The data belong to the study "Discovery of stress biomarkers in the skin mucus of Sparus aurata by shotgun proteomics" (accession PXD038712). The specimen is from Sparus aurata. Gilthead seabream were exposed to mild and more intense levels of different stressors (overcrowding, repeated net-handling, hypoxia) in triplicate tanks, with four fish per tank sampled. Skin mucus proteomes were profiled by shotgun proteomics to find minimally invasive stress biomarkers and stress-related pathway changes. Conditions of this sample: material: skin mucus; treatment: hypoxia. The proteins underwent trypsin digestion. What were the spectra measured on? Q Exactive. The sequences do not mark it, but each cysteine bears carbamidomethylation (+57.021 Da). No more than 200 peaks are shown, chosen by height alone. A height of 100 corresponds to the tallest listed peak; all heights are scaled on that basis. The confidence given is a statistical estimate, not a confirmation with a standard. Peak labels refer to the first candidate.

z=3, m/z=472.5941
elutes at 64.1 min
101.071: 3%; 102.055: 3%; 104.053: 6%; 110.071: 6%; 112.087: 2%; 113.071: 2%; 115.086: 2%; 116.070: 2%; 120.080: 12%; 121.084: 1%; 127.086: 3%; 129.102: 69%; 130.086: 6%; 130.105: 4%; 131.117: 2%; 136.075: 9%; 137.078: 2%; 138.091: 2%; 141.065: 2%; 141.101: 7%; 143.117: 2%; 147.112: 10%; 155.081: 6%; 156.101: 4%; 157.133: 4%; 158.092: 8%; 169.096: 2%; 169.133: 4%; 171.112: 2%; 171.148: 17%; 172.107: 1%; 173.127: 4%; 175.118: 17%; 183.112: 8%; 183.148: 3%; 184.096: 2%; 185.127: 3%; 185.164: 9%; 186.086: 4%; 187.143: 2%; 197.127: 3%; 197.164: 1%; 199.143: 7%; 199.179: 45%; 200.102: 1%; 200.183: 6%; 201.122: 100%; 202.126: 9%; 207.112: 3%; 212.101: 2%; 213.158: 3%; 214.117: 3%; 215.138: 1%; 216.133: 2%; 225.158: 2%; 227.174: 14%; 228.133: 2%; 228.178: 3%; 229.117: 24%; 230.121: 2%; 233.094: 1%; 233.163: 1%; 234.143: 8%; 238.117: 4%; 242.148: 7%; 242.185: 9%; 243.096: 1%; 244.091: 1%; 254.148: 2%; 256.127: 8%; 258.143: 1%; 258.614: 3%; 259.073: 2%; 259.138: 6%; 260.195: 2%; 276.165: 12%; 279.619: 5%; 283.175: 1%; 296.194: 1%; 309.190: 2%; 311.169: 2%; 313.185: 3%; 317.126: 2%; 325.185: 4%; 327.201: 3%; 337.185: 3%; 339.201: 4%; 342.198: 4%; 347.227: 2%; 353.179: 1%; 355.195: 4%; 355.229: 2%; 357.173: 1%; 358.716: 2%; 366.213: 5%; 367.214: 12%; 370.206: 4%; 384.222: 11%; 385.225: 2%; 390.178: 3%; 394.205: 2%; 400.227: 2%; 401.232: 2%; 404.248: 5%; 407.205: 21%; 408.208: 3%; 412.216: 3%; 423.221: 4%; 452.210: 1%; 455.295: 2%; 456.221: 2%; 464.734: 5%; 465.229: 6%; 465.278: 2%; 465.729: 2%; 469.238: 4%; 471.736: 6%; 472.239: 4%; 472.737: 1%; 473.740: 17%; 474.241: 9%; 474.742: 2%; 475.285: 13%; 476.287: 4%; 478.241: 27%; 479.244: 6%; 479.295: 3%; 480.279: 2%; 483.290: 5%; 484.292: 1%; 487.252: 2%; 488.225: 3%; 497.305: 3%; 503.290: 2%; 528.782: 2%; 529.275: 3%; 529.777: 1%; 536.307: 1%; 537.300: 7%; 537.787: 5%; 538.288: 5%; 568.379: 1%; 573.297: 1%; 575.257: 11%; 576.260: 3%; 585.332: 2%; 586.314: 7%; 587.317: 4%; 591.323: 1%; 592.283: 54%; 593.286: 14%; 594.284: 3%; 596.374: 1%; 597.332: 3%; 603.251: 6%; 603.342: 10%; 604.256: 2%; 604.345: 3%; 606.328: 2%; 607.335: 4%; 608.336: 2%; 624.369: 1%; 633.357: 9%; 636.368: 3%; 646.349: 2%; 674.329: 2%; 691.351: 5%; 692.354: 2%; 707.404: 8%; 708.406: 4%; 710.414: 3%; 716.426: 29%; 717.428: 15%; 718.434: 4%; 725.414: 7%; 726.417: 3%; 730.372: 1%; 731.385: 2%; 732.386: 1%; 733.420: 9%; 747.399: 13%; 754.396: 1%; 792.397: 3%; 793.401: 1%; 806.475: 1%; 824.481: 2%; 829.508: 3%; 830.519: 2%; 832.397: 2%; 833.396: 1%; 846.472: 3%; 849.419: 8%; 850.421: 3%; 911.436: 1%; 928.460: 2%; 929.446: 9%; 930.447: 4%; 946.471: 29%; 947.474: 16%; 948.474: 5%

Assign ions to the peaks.
175.118 -> y1, 276.165 -> y2, 407.205 -> y3, 478.241 -> y4, 592.283 -> y5, 691.351 -> y6, 792.397 -> y7, 849.419 -> y8, 946.471 -> y9, 537.787 -> y10 2+, 229.117 -> b2, 342.198 -> b3, 624.369 -> b6, 725.414 -> b7, 824.481 -> b8, 158.092 -> y1-NH3, 259.138 -> y2-NH3, 390.178 -> y3-NH3, 575.257 -> y5-NH3, 674.329 -> y6-NH3, 832.397 -> y8-NH3, 928.460 -> y9-H2O, 929.446 -> y9-NH3, 464.734 -> y9-H2O 2+, 465.229 -> y9-NH3 2+, 528.782 -> y10-H2O 2+, 529.275 -> y10-NH3 2+, 707.404 -> b7-H2O, 806.475 -> b8-H2O, 201.122 -> a2, 127.086 -> int(PG-CO), 155.081 -> int(PG), 186.086 -> int(NA), 214.117 -> int(VN), 233.094 -> int(MT), 238.117 -> int(PGT-H2O), 242.185 -> int(LK), 256.127 -> int(PGT), 258.143 -> int(GTV), 283.175 -> int(KPG), 317.126 -> int(NAM), 355.195 -> int(PGTV), 384.222 -> int(KPGT), 469.238 -> int(PGTVN), 104.053 -> immonium M, 112.087 -> immonium R-NH3, 202.126 -> a2 iso1, 230.121 -> b2 iso1, 385.225 -> int(KPGT) iso1, 408.208 -> y3 iso1, 465.729 -> y9-NH3 2+ iso1, 479.244 -> y4 iso1, 529.777 -> y10-NH3 2+ iso1, 538.288 -> y10 2+ iso1, 576.260 -> y5-NH3 iso1, 593.286 -> y5 iso1, 692.354 -> y6 iso1, 708.406 -> b7-H2O iso1, 726.417 -> b7 iso1, 793.401 -> y7 iso1, 833.396 -> y8-NH3 iso1, 850.421 -> y8 iso1, 930.447 -> y9-NH3 iso1, 947.474 -> y9 iso1, 948.474 -> y9 iso2

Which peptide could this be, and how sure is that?
DLLKPGTVNAMTR
Estimated probability: 99%
Probably mixed in: LIIQAGISK [z=2] - 147.112 -> y1, 227.174 -> b2, 234.143 -> y2, 347.227 -> y3, 404.248 -> y4, 475.285 -> y5, 596.374 -> b6, 603.342 -> y6, 716.426 -> y7, 829.508 -> y8